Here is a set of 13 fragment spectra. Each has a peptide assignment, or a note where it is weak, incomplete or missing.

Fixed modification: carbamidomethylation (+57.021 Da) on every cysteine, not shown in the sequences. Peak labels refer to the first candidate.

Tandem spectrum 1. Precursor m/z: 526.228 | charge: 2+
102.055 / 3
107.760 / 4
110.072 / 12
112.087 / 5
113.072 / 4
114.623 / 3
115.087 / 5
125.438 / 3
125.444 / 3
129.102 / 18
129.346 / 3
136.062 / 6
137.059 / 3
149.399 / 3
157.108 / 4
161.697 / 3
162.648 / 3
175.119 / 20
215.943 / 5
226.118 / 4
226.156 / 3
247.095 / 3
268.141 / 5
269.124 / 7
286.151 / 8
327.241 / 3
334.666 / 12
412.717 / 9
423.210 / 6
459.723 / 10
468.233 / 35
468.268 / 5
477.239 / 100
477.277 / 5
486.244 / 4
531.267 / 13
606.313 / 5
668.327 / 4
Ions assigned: -
Matches: none found
Precursor neutral mass: 1050.441 Da

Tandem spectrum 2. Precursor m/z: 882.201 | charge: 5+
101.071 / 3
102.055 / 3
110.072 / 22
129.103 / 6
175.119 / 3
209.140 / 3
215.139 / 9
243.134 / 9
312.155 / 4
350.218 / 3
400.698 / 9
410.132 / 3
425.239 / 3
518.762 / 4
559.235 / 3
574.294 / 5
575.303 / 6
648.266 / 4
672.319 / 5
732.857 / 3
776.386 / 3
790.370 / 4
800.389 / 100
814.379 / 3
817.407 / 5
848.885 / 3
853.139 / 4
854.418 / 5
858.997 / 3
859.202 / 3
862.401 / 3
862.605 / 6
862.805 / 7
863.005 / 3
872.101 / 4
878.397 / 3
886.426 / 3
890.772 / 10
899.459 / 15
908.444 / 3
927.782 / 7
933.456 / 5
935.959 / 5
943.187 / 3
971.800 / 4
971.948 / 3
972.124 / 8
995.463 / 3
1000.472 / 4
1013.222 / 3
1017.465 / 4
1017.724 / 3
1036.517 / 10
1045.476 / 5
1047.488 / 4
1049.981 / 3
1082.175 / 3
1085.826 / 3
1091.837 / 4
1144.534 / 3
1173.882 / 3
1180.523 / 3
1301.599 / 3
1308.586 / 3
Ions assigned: -
Matches: unassigned
Precursor neutral mass: 4405.969 Da

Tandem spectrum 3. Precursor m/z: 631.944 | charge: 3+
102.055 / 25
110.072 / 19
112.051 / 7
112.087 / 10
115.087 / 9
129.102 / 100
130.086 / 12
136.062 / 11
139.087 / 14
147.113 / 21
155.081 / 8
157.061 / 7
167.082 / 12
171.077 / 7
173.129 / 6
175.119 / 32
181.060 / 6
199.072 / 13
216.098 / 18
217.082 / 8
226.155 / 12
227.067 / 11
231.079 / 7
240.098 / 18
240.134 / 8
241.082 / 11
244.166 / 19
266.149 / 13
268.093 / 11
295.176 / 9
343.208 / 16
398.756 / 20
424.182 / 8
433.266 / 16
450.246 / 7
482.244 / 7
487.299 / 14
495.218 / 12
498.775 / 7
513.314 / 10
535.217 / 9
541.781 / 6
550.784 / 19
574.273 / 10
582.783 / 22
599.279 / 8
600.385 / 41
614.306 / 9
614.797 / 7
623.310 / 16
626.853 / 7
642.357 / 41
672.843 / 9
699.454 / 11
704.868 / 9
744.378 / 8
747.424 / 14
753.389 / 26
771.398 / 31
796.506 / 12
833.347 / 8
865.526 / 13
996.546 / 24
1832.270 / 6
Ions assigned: -
Matches: unidentified
Precursor neutral mass: 1892.810 Da

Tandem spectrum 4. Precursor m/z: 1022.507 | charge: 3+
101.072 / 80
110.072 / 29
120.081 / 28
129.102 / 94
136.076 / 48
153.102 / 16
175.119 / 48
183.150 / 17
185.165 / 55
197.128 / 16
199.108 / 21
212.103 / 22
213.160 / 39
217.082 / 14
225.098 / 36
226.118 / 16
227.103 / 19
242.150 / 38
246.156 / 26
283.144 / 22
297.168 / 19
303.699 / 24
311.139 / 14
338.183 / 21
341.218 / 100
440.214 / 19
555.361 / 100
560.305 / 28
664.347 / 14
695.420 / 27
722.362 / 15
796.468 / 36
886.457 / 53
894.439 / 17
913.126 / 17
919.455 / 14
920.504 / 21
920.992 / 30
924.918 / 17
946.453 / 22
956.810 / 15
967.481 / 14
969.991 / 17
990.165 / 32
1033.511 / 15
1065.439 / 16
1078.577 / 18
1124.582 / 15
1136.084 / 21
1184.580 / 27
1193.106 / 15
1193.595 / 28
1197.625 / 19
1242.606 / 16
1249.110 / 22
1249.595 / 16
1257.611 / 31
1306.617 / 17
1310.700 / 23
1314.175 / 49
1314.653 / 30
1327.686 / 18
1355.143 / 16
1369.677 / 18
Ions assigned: -
Matches: no confident match
Precursor neutral mass: 3064.499 Da

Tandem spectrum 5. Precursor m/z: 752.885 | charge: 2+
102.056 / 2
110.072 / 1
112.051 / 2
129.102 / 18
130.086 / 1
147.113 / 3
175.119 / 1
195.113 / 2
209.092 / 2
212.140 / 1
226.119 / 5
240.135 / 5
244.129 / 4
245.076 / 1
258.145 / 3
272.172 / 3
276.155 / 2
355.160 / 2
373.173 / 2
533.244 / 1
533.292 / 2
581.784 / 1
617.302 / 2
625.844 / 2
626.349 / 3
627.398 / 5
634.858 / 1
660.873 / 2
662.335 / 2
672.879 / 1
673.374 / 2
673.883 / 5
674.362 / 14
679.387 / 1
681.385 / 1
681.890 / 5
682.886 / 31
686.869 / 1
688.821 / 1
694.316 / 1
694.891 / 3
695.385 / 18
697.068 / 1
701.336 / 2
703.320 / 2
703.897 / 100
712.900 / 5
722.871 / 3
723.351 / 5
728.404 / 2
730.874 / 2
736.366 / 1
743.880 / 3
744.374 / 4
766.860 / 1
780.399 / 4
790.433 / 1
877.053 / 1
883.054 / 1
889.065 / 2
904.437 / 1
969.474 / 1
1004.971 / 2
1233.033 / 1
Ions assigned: -
Matches: unassigned
Precursor neutral mass: 1503.755 Da

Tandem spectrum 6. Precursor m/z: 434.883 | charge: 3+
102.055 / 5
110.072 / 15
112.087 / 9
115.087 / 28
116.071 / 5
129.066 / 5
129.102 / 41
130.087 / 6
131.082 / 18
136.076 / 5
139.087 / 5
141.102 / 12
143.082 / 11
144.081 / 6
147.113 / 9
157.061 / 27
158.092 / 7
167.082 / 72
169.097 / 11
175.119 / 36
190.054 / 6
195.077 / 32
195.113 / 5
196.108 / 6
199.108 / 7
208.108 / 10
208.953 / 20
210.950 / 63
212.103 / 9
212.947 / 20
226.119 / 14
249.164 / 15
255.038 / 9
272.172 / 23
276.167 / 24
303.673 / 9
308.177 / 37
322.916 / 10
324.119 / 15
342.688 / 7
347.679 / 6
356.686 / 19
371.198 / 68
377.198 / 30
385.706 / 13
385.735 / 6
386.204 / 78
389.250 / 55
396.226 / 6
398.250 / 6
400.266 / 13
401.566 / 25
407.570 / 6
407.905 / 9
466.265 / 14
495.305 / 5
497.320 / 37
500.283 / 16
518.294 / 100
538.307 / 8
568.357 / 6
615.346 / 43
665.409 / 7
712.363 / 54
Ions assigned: -
Matches: no peptide assigned
Precursor neutral mass: 1301.627 Da

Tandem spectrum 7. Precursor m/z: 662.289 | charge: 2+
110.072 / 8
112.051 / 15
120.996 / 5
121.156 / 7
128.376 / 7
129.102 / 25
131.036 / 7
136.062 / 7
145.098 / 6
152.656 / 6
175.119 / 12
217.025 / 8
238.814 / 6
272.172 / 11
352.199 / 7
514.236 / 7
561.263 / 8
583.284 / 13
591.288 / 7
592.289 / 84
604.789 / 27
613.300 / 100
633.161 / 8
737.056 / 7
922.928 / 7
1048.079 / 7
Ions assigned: -
Matches: unknown
Precursor neutral mass: 1322.563 Da

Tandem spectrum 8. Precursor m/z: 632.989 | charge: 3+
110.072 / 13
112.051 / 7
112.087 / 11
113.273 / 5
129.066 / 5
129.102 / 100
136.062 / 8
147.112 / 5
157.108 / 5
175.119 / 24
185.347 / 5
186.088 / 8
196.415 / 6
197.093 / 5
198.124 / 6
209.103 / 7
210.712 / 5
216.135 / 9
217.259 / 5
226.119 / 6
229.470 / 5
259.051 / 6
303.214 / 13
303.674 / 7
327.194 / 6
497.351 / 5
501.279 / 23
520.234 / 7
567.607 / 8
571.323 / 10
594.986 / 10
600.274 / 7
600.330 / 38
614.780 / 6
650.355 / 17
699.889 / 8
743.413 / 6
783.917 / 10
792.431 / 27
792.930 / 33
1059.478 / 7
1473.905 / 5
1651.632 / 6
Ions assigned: -
Matches: no reliable match
Precursor neutral mass: 1895.945 Da

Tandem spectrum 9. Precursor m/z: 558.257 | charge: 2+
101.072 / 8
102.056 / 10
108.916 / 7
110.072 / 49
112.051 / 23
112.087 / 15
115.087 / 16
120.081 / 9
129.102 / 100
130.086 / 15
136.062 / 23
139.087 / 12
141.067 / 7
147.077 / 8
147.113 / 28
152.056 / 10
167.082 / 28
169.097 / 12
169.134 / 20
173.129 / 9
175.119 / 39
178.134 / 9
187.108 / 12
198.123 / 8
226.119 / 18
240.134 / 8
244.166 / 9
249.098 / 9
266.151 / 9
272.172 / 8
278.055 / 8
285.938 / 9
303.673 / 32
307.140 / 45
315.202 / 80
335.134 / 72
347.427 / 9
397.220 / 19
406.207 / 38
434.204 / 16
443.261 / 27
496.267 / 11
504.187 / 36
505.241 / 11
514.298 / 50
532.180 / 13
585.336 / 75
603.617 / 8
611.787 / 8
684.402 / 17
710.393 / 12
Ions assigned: -
Matches: no reliable match
Precursor neutral mass: 1114.499 Da

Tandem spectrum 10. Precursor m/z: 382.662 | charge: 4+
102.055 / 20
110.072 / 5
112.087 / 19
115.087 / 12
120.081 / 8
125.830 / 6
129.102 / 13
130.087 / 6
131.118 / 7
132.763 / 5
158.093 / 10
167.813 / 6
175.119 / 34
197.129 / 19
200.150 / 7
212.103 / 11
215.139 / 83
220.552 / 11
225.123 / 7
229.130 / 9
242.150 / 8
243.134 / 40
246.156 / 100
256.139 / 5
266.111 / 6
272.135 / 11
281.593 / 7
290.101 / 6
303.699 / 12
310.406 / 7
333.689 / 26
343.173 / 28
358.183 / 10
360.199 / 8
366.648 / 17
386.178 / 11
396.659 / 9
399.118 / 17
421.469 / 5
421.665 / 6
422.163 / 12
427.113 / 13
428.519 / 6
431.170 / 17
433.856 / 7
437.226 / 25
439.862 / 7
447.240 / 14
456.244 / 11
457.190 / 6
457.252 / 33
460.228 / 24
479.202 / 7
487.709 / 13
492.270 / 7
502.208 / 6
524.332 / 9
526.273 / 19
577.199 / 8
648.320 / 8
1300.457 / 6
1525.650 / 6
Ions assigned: -
Matches: unidentified
Precursor neutral mass: 1526.619 Da

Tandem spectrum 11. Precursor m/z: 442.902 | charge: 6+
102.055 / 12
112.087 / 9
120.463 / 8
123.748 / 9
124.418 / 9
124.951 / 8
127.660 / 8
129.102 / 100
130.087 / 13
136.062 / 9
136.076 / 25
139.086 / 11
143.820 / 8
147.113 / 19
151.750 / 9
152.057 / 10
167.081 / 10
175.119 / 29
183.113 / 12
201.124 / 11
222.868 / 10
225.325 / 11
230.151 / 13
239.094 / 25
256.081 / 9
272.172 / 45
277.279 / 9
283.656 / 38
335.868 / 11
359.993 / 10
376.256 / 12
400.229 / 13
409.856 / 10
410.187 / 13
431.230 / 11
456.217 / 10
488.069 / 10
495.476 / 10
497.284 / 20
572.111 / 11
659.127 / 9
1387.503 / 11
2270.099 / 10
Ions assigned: -
Matches: unassigned
Precursor neutral mass: 2651.368 Da

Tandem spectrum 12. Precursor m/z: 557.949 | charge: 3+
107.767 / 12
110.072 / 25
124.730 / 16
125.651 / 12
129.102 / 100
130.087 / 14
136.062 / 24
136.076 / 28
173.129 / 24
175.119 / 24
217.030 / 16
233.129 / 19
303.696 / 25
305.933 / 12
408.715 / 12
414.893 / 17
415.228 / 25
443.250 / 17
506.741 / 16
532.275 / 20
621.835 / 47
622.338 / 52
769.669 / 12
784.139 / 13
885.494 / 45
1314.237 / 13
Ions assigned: -
Matches: no confident match
Precursor neutral mass: 1670.825 Da

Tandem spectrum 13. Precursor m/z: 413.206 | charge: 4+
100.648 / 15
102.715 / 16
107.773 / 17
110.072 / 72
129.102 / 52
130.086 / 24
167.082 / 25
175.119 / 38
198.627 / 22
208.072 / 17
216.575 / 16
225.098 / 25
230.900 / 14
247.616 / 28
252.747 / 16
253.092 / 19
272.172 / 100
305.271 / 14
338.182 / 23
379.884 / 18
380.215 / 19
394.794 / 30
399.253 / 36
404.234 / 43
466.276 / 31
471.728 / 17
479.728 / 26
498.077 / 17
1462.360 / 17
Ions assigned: -
Matches: no confident match
Precursor neutral mass: 1648.795 Da

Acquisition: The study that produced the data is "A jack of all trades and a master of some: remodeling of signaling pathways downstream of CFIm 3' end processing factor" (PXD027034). Taxonomy: Homo sapiens. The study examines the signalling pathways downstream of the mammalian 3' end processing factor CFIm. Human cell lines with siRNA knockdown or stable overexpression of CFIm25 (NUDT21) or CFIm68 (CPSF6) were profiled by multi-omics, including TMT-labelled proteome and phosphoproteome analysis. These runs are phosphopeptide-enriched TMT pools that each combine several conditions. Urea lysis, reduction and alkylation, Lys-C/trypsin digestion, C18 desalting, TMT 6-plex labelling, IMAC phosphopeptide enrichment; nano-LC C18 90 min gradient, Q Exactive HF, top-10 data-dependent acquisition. Instrument: Q Exactive HF.